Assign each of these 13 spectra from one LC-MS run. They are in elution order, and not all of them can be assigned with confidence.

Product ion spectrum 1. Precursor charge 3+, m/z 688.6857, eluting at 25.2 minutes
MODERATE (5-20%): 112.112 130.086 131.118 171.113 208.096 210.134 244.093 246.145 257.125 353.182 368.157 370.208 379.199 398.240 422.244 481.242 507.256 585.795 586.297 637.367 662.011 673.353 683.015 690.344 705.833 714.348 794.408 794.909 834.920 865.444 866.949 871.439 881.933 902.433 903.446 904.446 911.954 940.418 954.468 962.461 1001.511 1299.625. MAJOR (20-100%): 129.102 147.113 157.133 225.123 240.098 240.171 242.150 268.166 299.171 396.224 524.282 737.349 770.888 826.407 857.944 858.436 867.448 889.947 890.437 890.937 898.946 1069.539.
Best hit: (+26.02)-LQQQLQETGFKGEEM(+15.99)KK
Reliability: 0.75
Other contenders: nothing close
Fragment annotation:
112.112,a_1
129.102,y_1-H2O
130.086,y_1-NH3
147.113,y_1
240.171,a_2
242.150,internal QL
257.125,internal QQ
268.166,b_2
370.208,internal QQL
379.199,b_3-NH3
396.224,b_3
422.244,y_3
507.256,b_4-NH3
524.282,b_4
585.795,y_10++
586.297,y_10++ iso1
637.367,b_5
673.353,y_6-CH4SO
683.015,p-NH3+++
705.833,y_12-NH3++
714.348,y_12++
737.349,y_6
770.888,y_13++
826.407,y_14-NH3++
834.920,y_14++
865.444,y_7
866.949,y_15-CH4SO++
867.448,y_15-CH4SO++ iso1
889.947,y_15-H2O++
890.437,y_15-NH3++
890.937,y_15-NH3++ iso1
898.946,y_15++
954.468,y_16-NH3++
1069.539,y_9
1299.625,y_11

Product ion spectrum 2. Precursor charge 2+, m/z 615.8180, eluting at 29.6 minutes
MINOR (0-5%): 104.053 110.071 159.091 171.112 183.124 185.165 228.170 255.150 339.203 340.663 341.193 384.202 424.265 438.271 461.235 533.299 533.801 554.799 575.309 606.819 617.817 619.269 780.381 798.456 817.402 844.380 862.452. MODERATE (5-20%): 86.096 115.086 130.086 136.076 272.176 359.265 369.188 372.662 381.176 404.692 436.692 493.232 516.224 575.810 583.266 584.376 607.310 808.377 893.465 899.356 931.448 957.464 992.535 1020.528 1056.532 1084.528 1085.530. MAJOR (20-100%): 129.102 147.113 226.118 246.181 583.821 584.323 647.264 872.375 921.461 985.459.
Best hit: (+26.02)-RADM(+15.99)MPQLVK
Reliability: 0.75
Other contenders: nothing close
Fragment annotation:
86.096,imm(L/I)
104.053,imm(M)
129.102,y_1-H2O
130.086,y_1-NH3
147.113,y_1
183.124,b_1
228.170,y_2-H2O
246.181,y_2
339.203,internal PQL
341.193,a_3
359.265,y_3
369.188,b_3
372.662,b_6++
436.692,b_7++
438.271,internal PQLV
493.232,b_8++
516.224,b_4
583.266,b_5-CH4SO
583.821,p-CH4SO++
584.323,p-CH4SO++ iso1
584.376,y_5
606.819,p-H2O++
607.310,p-NH3++
619.269,a_5
647.264,b_5
798.456,y_7-CH4SO
808.377,b_7-CH4SO
844.380,a_7
862.452,y_7
872.375,b_7
921.461,b_8-CH4SO
957.464,a_8
985.459,b_8
1020.528,b_9-CH4SO
1056.532,a_9
1084.528,b_9
1085.530,b_9 iso1

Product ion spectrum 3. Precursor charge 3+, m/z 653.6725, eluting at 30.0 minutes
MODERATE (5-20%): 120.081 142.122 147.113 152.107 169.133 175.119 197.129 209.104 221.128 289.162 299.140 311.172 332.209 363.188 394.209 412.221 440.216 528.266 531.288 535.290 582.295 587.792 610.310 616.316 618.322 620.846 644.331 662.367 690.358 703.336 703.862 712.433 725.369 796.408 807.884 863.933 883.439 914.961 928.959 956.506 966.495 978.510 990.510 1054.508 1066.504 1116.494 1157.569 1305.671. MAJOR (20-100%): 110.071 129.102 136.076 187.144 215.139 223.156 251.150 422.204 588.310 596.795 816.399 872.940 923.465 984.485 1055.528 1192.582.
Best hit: LTLD(-18.01)GATIHATSAHGLENR
Reliability: 0.85
Other contenders: nothing close
Fragment annotation:
110.071,imm(H)
175.119,y_1
187.144,a_2
197.129,b_2-H2O
209.104,internal HA
215.139,b_2
223.156,internal IH-CO
251.150,internal IH
289.162,y_2
363.188,y_6++
528.266,y_10++
531.288,y_4
535.290,b_6-H2O
582.295,y_17+++
587.792,y_11-H2O++
588.310,y_5
596.795,y_11++
644.331,y_12-H2O++
703.862,y_13++
725.369,y_6
796.408,y_7
807.884,y_16-NH3++
816.399,y_16++
863.933,y_17-H2O++
872.940,y_17++
883.439,y_8
923.465,y_18++
984.485,y_9
1055.528,y_10
1192.582,y_11
1305.671,y_12

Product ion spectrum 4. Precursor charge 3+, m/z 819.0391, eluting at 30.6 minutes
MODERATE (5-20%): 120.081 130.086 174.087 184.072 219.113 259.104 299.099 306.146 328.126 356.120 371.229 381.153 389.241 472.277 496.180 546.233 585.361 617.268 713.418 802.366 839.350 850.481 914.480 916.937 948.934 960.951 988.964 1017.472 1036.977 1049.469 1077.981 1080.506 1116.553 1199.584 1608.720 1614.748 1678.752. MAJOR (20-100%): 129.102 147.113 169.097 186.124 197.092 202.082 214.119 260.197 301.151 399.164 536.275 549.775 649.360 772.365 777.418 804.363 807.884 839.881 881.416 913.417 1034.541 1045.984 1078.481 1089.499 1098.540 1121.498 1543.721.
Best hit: VNSGGGSAFASEQM(+31.99)WHQIM(+15.99)ELK
Reliability: 0.60
Other contenders: VNSGGGSAFASEQMW(+31.99)HQIM(+15.99)ELK, 0.25
Positional isomers that this scan does not fully resolve.
Fragment annotation, taking the likeliest candidate:
120.081,imm(F)
129.102,y_1-H2O
130.086,y_1-NH3
147.113,y_1
174.087,internal NS-CO
184.072,internal NS-H2O
186.124,a_2
197.092,b_2-NH3
202.082,internal NS
214.119,b_2
219.113,internal AF
259.104,internal NSG
260.197,y_2
301.151,b_3
306.146,internal SAF
371.229,y_3-H2O
389.241,y_3
472.277,y_4-CH4SO
536.275,y_4
585.361,y_5-CH4SO
649.360,y_5
713.418,y_6-CH4SO
772.365,y_12-CH4SO++
777.418,y_6
804.363,y_12++
807.884,y_13-CH4SO++
839.881,y_13++
850.481,y_7-CH4SO
881.416,y_14-CH4SO++
913.417,y_14++
914.480,y_7
916.937,y_15-CH4SO++
948.934,y_15++
1017.472,y_18-CH4SO++
1045.984,y_19-CH4SO++
1049.469,y_18++
1077.981,y_19++
1078.481,y_19++ iso1
1089.499,y_20-CH4SO++
1121.498,y_20++
1199.584,y_9-CH4SO
1543.721,y_12-CH4SO
1614.748,y_13-CH4SO
1678.752,y_13

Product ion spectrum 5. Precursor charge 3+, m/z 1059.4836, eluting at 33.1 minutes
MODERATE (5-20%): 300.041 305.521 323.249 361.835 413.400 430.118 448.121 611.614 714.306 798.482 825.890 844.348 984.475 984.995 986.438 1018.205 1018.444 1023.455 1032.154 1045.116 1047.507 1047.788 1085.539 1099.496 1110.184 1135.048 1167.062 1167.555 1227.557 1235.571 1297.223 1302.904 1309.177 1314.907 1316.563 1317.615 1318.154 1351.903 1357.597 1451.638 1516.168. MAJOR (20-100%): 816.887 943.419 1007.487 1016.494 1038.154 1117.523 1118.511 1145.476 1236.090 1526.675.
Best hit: GVEEEYHVSDPNAVWGM(+31.99)ESTEARPVVEK
Reliability: 0.25
Other contenders: GVEEEYHVSDPNAVW(+31.99)GMESTEARPVVEK, 0.10
Positional isomers that this scan does not fully resolve.
Fragment annotation, taking the likeliest candidate:
714.306,b_13++
798.482,y_7
816.887,y_14-H2O++
825.890,y_14++
844.348,b_7
943.419,b_8
1007.487,y_18-H2O++
1016.494,y_18++
1117.523,y_20++
1145.476,b_10
1167.062,y_21++
1167.555,y_21++ iso1
1235.571,y_22++
1526.675,b_14

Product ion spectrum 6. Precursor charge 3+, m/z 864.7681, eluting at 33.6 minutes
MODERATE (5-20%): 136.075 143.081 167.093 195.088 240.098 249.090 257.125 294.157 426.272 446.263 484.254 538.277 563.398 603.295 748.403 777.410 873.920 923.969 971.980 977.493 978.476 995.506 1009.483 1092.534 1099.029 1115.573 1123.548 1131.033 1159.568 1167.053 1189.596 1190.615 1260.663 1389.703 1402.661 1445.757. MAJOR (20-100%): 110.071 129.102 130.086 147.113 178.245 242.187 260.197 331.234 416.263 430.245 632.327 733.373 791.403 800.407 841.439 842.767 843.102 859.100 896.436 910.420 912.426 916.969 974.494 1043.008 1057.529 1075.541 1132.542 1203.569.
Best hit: KLTM(+15.99)QQVETIAQGH(+15.99)VYTGEDALK
Reliability: 0.65
Other contenders: nothing close
Fragment annotation:
110.071,imm(H)
129.102,y_1-H2O
130.086,y_1-NH3
136.075,imm(Y)
147.113,y_1
242.187,b_2
249.090,internal TM(+15.99)
257.125,internal QQ
260.197,y_2
331.234,y_3
426.272,b_4-CH4SO
446.263,y_4
538.277,b_9++
603.295,y_11++
632.327,y_6
733.373,y_7
859.100,p-NH3+++
896.436,y_8
923.969,y_17++
971.980,b_17-H2O++
974.494,b_8
977.493,y_9-H2O
978.476,y_9-NH3
995.506,y_9
1043.008,y_19-H2O++
1057.529,b_9-H2O
1075.541,b_9
1167.053,b_21++

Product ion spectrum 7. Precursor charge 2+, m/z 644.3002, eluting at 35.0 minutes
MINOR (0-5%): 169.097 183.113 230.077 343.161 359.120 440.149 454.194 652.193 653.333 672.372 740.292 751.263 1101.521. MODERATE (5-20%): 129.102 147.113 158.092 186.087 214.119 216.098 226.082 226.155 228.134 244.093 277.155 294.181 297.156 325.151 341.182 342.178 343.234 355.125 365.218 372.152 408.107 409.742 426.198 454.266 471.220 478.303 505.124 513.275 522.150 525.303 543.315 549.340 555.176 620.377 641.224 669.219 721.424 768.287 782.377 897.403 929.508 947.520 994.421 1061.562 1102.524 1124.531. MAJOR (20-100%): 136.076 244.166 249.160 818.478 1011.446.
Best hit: YLNDEM(+31.99)FVPK
Reliability: 0.90
Other contenders: nothing close
Fragment annotation:
129.102,y_1-H2O
136.076,imm(Y)
147.113,y_1
226.155,y_2-H2O
228.134,internal LN
230.077,internal ND
244.166,y_2
249.160,a_2
277.155,b_2
343.161,internal LND
343.234,y_3
359.120,internal NDE
408.107,internal DEM(+31.99)
440.149,internal EM(+31.99)F
522.150,internal NDEM(+31.99)
555.176,internal DEM(+31.99)F
653.333,y_5
782.377,y_6
897.403,y_7
994.421,y_8-NH3
1011.446,y_8
1124.531,y_9

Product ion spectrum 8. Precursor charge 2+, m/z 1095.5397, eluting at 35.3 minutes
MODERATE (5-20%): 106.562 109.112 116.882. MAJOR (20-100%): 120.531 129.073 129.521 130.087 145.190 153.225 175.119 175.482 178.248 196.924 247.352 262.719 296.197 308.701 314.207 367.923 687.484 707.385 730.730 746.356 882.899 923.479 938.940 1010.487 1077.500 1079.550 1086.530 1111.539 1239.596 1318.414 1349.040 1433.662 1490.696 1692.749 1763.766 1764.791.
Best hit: ISILASDGH(+57.02)QTSSEGSFQIR
Reliability: 0.75
Other contenders: nothing close
Fragment annotation:
175.119,y_1
296.197,b_3-H2O
314.207,b_3
707.385,y_6
938.940,y_17++
1010.487,y_9
1079.550,b_10
1086.530,p-H2O++
1111.539,y_10
1239.596,y_11
1433.662,y_12
1490.696,y_13
1692.749,y_15

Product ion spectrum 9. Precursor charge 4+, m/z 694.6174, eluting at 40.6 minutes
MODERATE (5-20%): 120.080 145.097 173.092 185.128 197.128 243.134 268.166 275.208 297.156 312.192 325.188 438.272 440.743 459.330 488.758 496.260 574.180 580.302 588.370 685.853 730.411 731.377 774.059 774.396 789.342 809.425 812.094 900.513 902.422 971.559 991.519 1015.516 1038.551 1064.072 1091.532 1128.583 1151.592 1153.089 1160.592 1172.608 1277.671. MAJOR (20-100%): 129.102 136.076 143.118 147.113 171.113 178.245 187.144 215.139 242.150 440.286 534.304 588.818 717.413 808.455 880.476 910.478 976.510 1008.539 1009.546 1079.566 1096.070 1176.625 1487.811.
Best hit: GLATLEDGM(+15.99)E(+14.02)IKPLTPAQYEEALKK
Reliability: 0.80
Other contenders: nothing close
Fragment annotation:
129.102,y_1-H2O
136.076,imm(Y)
143.118,a_2
145.097,internal AT-CO
147.113,y_1
171.113,b_2
173.092,internal AT
185.128,internal LA
187.144,internal TL-CO
197.128,internal TL-H2O
215.139,internal TL
242.150,b_3
243.134,internal LE
275.208,y_2
297.156,internal PAQ
312.192,internal PLT
325.188,b_4-H2O
438.272,b_5-H2O
440.286,internal KPLT
440.743,y_7++
459.330,y_4
496.260,y_8-NH3++
580.302,y_10-NH3++
588.370,y_5
588.818,y_10++
717.413,y_6
774.059,y_20+++
774.396,y_20+++ iso1
808.455,y_14++
880.476,y_7
1008.539,y_8
1038.551,y_18++
1064.072,y_19-CH4SO++
1079.566,y_9
1096.070,y_19++
1128.583,y_20-CH4SO++
1151.592,y_20-H2O++
1160.592,y_20++
1176.625,y_10
1277.671,y_11
1487.811,y_13

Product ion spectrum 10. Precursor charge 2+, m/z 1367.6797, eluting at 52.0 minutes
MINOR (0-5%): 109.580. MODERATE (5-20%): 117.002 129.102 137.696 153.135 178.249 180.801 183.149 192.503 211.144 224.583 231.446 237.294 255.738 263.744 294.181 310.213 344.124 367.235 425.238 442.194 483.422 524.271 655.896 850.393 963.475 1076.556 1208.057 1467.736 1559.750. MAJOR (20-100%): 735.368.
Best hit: VKPLVDENGWEYEVLLDPNSE(+14.02)FK
Reliability: 0.40
Other contenders: nothing close
Fragment annotation:
129.102,y_1-H2O
211.144,b_2-NH3
294.181,y_2
310.213,internal PLV
425.238,internal PLVD
442.194,internal PNSE(+14.02)
524.271,y_4
735.368,y_6
850.393,y_7
963.475,y_8
1076.556,y_9
1467.736,y_12
1559.750,b_13

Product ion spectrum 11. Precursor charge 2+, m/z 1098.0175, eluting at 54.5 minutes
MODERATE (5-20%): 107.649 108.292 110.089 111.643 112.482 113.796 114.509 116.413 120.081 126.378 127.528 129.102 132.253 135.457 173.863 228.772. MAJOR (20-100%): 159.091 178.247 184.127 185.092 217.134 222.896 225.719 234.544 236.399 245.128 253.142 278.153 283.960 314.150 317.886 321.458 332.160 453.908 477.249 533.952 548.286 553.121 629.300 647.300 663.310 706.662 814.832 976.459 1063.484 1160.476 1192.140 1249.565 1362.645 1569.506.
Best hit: FPSISDWIWSNQAN(+0.98)AAQMK
Reliability: 0.95
Other contenders: nothing close
Fragment annotation:
120.081,imm(F)
129.102,y_1-H2O
159.091,imm(W)
185.092,internal PS
217.134,a_2
245.128,b_2
278.153,y_2
314.150,b_3-H2O
332.160,b_3
477.249,y_4
548.286,y_5
647.300,b_6
663.310,y_6
976.459,y_9
1063.484,y_10
1249.565,y_11
1362.645,y_12

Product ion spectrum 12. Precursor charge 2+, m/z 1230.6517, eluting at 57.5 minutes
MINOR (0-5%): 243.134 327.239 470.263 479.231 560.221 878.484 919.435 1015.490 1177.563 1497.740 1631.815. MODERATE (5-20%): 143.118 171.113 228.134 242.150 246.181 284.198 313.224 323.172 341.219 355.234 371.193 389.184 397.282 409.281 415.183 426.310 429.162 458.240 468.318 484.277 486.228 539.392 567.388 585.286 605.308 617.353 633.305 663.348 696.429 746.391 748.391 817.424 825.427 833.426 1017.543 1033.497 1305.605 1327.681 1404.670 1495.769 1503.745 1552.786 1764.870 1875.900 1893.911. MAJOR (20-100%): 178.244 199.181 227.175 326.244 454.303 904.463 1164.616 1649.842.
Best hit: IIVAGLEDPGPAYFIASEE(+14.02)EVVK
Reliability: 0.45
Other contenders: IIVAGLEDPGPAYFIASEEE(+14.02)VVK, 0.45
Positional isomers that this scan does not fully resolve.
Fragment annotation, taking the likeliest candidate:
143.118,internal VA-CO
171.113,internal VA
199.181,a_2
227.175,b_2
228.134,internal VAG
242.150,internal AGL
243.134,internal LE
246.181,y_2
284.198,internal IVA
323.172,internal PGPA
326.244,b_3
327.239,y_3-H2O
341.219,internal IVAG
371.193,internal AGLE
389.184,internal GPAY
397.282,b_4
415.183,internal GLED
426.310,a_5
454.303,b_5
479.231,internal PAYF
539.392,a_6
567.388,b_6
617.353,y_5
633.305,internal PGPAYF
663.348,internal PAYFIA
696.429,b_7
746.391,y_6
748.391,y_13++
825.427,y_15++
833.426,y_7
904.463,y_8
1017.543,y_9
1164.616,y_10
1327.681,y_11
1495.769,y_13
1552.786,y_14
1649.842,y_15
1764.870,y_16
1875.900,y_17-H2O
1893.911,y_17

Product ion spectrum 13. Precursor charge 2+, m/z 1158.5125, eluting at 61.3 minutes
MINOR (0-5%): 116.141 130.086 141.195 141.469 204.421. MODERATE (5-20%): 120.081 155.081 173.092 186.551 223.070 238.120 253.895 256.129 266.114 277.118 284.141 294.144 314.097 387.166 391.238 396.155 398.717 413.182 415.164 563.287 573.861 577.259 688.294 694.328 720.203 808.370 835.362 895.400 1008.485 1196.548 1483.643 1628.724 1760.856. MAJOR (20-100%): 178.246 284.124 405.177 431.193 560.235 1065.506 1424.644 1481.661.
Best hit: (+26.02)-EQFEQFGPMMGLSNMGDMIK
Reliability: 0.90
Other contenders: nothing close
Fragment annotation:
120.081,imm(F)
130.086,y_1-NH3
155.081,internal GP
256.129,a_2
266.114,b_2-H2O
277.118,internal FE
284.124,b_2
387.166,internal QFE-H2O
391.238,y_3
405.177,internal QFE
413.182,b_3-H2O
431.193,b_3
560.235,b_4
563.287,y_5
688.294,b_5
694.328,y_6
808.370,y_7
835.362,b_6
895.400,y_8
1008.485,y_9
1065.506,y_10
1196.548,y_11
1424.644,y_13
1481.661,y_14
1628.724,y_15

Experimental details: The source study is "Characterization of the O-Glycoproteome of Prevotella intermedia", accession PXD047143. The sample comes from Prevotella intermedia ATCC 25611 = DSM 20706. Conditions of this sample: strain: ATCC 25611. The digestion used trypsin. Run on Orbitrap Fusion Lumos.